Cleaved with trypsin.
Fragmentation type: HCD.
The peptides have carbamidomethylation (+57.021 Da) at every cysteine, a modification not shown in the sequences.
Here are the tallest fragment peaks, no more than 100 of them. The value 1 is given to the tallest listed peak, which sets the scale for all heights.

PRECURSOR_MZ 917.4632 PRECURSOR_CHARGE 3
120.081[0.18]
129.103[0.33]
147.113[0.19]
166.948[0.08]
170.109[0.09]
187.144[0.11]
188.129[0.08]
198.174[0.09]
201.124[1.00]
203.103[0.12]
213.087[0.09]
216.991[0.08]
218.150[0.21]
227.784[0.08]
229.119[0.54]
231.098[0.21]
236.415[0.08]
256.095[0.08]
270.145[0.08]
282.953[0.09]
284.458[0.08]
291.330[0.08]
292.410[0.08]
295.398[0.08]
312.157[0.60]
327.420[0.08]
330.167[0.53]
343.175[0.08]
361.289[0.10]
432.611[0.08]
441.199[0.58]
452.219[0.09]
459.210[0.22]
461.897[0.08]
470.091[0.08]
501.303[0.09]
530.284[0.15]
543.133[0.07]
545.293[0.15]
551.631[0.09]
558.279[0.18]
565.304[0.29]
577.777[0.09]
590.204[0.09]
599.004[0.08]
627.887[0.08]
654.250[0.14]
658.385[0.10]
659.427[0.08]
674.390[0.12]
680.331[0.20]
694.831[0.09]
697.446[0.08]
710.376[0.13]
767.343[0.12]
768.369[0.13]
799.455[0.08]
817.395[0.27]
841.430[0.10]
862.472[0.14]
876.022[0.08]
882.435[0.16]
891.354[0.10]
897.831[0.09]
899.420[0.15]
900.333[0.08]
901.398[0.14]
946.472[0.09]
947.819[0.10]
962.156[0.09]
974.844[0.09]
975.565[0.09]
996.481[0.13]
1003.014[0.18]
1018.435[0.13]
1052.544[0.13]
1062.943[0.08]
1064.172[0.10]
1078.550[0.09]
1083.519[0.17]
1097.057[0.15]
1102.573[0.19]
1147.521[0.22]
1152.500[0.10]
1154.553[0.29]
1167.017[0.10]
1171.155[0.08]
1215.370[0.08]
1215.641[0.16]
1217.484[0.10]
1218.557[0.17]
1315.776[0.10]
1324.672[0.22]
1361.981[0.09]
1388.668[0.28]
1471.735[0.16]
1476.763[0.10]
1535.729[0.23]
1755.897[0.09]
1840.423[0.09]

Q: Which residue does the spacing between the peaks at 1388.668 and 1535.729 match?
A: Gap: 147.061 | Match: phenylalanine (F) | Residue mass: 147.068

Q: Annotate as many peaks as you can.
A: {"imm. F": 120.08, "y1-H2O": 129.10, "y1": 147.11, "a2": 201.12, "internal TE-CO": 203.10, "internal TE-H2O": 213.09, "y2": 218.15, "b2": 229.12, "internal TE": 231.10, "b3-H2O": 312.16, "b3": 330.17, "b4-H2O": 441.20, "y4": 452.22, "b4": 459.21, "y5-CH4SO": 501.30, "a5": 530.28, "b5": 558.28, "y5": 565.30, "y6": 680.33, "y13^2+": 694.83, "b13^2+": 710.38, "y14^2+": 768.37, "y7": 817.40, "b8-H2O": 841.43, "y16^2+": 882.44, "y17^2+": 946.47, "y9-CH4SO": 996.48, "y18^2+": 1003.01, "y10-CH4SO": 1083.52, "y20^2+": 1097.06, "b10": 1102.57, "y10": 1147.52, "y11-CH4SO": 1154.55, "b11": 1215.64, "y11": 1218.56, "y13": 1388.67, "y14-CH4SO": 1471.74, "y14": 1535.73}

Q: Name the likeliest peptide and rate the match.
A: DLTEVSTLKDLFGLASNEHDLSM(ox)AK (firm)

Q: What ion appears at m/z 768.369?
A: That peak, m/z 768.369, is y14^2+: the last 14 residues (FGLASNEHDLSMAK), charge 2+.

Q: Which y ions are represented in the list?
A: y1, y2, y4, y5, y6, y7, y10, y11, y13, y14, y16, y17, y18 and y20.

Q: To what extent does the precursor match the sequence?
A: The theoretical m/z is 917.4566, which gives an error of +7.2 ppm.